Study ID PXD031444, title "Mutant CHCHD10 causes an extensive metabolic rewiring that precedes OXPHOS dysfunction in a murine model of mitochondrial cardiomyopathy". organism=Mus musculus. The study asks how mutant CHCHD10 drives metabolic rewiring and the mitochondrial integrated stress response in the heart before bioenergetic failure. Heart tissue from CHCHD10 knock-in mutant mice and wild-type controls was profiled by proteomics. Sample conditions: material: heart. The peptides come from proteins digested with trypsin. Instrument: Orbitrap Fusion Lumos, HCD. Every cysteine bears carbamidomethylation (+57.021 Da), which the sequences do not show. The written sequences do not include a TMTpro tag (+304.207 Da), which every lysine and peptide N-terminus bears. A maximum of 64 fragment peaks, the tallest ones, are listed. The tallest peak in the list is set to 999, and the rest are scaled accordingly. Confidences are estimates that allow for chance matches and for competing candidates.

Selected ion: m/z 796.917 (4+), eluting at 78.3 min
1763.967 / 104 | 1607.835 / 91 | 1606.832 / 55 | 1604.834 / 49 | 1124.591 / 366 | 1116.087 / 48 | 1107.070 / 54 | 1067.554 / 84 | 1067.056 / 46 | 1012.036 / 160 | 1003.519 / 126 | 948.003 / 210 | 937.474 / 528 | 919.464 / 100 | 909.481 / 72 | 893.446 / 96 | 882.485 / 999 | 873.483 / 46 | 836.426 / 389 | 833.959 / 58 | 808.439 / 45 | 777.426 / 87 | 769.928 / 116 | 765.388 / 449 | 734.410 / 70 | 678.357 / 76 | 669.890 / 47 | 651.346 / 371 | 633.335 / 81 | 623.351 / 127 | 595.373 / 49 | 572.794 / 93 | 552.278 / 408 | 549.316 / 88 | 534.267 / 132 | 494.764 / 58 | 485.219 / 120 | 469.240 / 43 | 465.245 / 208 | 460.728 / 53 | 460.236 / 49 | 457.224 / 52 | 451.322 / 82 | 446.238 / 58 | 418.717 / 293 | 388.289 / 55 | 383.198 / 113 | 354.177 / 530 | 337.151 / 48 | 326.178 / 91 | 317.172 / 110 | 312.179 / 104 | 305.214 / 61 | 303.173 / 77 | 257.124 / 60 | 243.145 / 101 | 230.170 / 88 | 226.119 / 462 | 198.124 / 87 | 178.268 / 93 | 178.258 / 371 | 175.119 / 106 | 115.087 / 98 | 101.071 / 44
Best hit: CSVNATPQQMPQAEKEVENFLR
P(correct): 99%
Modifications: only the fixed ones
Bonds covered: 17 of 21
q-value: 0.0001
Protein match: Presequence protease, mitochondrial (Pitrm1, Q8K411)
Location: 780-801
Taxon: Mus musculus
Measured neutral mass: 3183.639 Da
Fragment matches: 882.485 (y12^2+); 354.177 (internal PQQ); 937.474 (b6); 226.119 (internal PQ); 765.388 (b4); 552.278 (b2); 836.426 (b5); 651.346 (b3); 1124.591 (y16^2+); 948.003 (y13^2+); 465.245 (b1); 1012.036 (y14^2+); 534.267 (b2-18); 623.351 (a3); 1003.519 (y14-17^2+); 485.219 (internal PQQM); 769.928 (y10^2+); 175.119 (y1); 1763.967 (y12); 919.464 (b6-18); 549.316 (y4); 198.124 (internal PQ-28); 777.426 (y6); 1067.554 (y15-17^2+); 633.335 (b3-18); 678.357 (y5); 909.481 (a6); 734.410 (y9^2+); 305.214 (whole tag); 257.124 (internal QQ); 833.959 (y11^2+); 1116.087 (y16-17^2+); 669.890 (y8^2+); 1067.056 (y15-18^2+); 873.483 (y12-18^2+); 101.071 (imm Q)